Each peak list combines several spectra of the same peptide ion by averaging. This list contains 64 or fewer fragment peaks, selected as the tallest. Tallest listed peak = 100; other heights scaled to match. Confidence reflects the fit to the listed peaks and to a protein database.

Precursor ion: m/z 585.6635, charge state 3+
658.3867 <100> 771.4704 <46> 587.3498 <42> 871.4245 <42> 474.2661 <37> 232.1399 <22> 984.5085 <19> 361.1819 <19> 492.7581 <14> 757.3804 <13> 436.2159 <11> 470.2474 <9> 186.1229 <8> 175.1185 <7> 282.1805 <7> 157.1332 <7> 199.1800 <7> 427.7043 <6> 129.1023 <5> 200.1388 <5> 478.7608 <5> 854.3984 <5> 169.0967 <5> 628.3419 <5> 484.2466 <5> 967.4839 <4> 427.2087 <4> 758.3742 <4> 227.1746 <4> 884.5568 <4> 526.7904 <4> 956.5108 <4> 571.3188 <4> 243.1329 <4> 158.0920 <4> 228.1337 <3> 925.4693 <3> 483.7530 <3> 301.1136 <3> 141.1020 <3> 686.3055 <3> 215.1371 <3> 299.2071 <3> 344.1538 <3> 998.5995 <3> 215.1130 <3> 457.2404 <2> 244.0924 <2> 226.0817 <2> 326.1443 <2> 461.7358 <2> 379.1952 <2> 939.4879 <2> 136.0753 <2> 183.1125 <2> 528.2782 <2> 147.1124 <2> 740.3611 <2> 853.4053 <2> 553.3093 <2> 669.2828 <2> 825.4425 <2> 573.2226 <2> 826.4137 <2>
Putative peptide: LK[Carbamidomethyl]GNTGENLLALLEGR
Est. probability: 75%
Other possibilities: [Carbamidomethyl]-LKGNTGENLLALLEGR (confidence 20%)
The doubt is over which residue is modified.
Protein: Small ribosomal subunit protein uS4 (rpsD, P0A7V8)
Residues: 82-97
Peaks accounted for for the leading candidate:
ion	m/z
y_1	175.1185
y_2	232.1399
y_3	361.1819
y_4	474.2661
y_5	587.3498
y_6	658.3867
y_7	771.4704
y_8	884.5568
y_9	998.5995
b_2	299.2071
b_5	571.3188
b_6	628.3419
b_7	757.3804
b_7++	379.1952
b_8	871.4245
b_8++	436.2159
b_9	984.5085
b_9++	492.7581
y_1-NH3	158.0920
y_2-NH3	215.1130
y_3-NH3	344.1538
y_4-NH3	457.2404
b_2-NH3	282.1805
b_2-H2O++	141.1020
b_5-H2O	553.3093
b_7-NH3	740.3611
b_8-NH3	854.3984
b_8-H2O++	427.2087
b_8-NH3++	427.7043
b_9-NH3	967.4839
b_9-H2O++	483.7530
b_9-NH3++	484.2466
a_9	956.5108
internal LL-CO	199.1800
internal NL-CO	200.1388
internal LE-CO	215.1371
internal EN-H2O	226.0817
internal LL	227.1746
internal NL	228.1337
internal LE	243.1329
internal EN	244.0924
internal GEN	301.1136
b_7 isotope	758.3742

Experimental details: The specimen is from Escherichia coli. The spectra were recorded with HCD fragmentation.